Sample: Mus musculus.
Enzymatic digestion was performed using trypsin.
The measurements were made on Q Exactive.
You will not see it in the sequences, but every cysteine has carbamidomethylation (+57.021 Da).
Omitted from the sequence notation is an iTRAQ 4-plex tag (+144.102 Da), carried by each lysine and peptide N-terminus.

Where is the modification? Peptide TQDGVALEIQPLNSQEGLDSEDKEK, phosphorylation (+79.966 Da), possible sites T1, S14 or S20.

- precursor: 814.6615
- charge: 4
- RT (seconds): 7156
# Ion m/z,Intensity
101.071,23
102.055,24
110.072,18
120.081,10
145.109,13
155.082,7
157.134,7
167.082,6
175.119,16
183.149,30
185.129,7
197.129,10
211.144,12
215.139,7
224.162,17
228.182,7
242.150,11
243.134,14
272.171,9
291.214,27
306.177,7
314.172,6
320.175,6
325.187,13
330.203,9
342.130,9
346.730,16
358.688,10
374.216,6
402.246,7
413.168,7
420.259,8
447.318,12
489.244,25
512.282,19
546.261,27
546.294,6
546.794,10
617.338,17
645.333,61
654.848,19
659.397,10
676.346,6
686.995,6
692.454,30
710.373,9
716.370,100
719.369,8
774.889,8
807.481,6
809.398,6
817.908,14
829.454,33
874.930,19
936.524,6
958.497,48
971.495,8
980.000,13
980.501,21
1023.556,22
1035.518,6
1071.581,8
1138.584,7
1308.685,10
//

The site is S14: TQDGVALEIQPLNS[Phospho]QEGLDSEDKEK. It is S14, and not S20, that fits y6++ at 512.282, y9++ at 654.848 and y6 at 1023.556. Fits S14, not T1: b5 at 645.333, b6 at 716.370 and b8 at 958.497.

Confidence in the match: fairly high, 90%
Fragment annotation: 291.214 [y1]; 420.259 [y2]; 692.454 [y3]; 346.730 [y3++]; 807.481 [y4]; 936.524 [y5]; 1023.556 [y6]; 512.282 [y6++]; 1138.584 [y7]; 1308.685 [y9]; 654.848 [y9++]; 719.369 [y10++]; 374.216 [b2]; 489.244 [b3]; 546.261 [b4]; 645.333 [b5]; 716.370 [b6]; 829.454 [b7]; 958.497 [b8]; 1071.581 [b9]; 402.246 [y2-H2O]; 617.338 [y8-H2O++]; 774.889 [y11-NH3++]; 817.908 [y12-H3PO4++]; 874.930 [y13-H3PO4++]; 980.000 [y15-H3PO4++]; 157.134 [int. AL-CO]; 183.149 [int. PL-CO]; 185.129 [int. AL]; 211.144 [int. PL]; 215.139 [int. LE-CO]; 242.150 [int. IQ]; 243.134 [int. LE]; 314.172 [int. ALE]; 325.187 [int. PLN]; 101.071 [immonium Q]; 102.055 [immonium E]; 145.109 [whole tag]; 980.501 [y15-H3PO4++ M+1]